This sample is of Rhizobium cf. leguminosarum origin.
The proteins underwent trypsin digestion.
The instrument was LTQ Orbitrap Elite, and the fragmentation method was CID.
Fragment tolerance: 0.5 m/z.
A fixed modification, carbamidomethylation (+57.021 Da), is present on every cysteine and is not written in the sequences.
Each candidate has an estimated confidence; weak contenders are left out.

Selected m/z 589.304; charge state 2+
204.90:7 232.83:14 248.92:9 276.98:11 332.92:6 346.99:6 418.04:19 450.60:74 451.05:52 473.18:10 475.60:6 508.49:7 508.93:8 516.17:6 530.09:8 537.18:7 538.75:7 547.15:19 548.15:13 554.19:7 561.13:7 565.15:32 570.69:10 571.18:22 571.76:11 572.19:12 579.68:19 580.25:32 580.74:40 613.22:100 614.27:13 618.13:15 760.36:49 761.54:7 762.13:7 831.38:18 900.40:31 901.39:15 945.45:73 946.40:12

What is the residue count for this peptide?
A total of 12 residues.

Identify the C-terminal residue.
Lysine (K)

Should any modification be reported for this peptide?
Negative.

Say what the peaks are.
| m/z | ion |
|---|---|
| 204.90 | a2 |
| 346.99 | b3 |
| 418.04 | b4 |
| 473.18 | y10(2+) |
| 516.17 | y6 |
| 537.18 | a5 |
| 538.75 | y11(2+) |
| 547.15 | b5-H2O |
| 565.15 | b5 |
| 580.25 | precursor-H2O(2+) |
| 613.22 | y7 |
| 614.27 | y7 13C |
| 760.36 | y8 |
| 761.54 | y8 13C |
| 831.38 | y9 |
| 945.45 | y10 |
| 946.40 | y10 13C |

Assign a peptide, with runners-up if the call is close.
TMNAFPGAIAGK (99%)

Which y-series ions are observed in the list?
y6, y7, y8, y9, y10 and y11.

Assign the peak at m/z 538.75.
The signal at m/z 538.75 is annotated y11(2+): the last 11 residues (MNAFPGAIAGK), charge 2+.

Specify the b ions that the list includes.
b3, b4 and b5.